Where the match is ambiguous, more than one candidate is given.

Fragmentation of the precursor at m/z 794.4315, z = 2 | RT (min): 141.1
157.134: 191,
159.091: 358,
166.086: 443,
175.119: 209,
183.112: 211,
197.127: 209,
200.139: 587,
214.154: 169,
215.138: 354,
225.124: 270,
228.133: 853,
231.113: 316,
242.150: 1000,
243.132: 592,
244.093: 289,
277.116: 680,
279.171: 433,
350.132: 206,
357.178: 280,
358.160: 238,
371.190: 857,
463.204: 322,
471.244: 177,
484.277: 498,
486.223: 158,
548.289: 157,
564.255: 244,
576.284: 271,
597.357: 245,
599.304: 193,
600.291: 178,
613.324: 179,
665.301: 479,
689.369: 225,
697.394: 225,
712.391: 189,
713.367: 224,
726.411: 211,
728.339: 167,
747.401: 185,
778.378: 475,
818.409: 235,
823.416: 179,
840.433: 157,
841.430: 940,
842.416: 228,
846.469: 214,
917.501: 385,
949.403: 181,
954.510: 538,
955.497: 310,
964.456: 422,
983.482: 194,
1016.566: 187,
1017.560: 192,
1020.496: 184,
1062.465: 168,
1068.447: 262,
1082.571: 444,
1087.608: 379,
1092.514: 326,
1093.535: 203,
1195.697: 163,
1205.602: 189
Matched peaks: 166.086 = y1, 214.154 = a2, 225.124 = b2-NH3, 242.150 = b2, 279.171 = y2, 357.178 = internal DIQ, 358.160 = internal LED, 371.190 = b3, 471.244 = internal ILED, 484.277 = b4, 597.357 = b5, 726.411 = b6, 823.416 = b7-H2O, 841.430 = b7, 954.510 = b8, 1082.571 = b9
Peptide: LQEILEDIQLNLF
Posterior probability: 0.99
Mods: none
Calculated mass: 1586.8556 Da
Mass error: -4.5 ppm
Share of listed intensity explained: 34%
Cleavages seen: 10 of 12
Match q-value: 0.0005
Observed mass: 1586.848 Da
Termini: one end was not made by the enzyme
Order not fixed by the main ion series: L1-Q2, L10-N11

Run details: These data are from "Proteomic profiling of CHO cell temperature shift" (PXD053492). The sample originates from Cricetulus griseus. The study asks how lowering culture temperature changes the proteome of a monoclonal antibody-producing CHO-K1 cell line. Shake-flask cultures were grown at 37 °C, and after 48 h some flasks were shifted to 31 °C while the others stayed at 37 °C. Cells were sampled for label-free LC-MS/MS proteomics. The sample: strain: CHO-K1 (monoclonal antibody producing); material: cells; medium: SFM-II; treatment: temperature shift to 31 °C. The proteins were cleaved with trypsin. Fragmentation was carried out by HCD, with Orbitrap Eclipse as the instrument.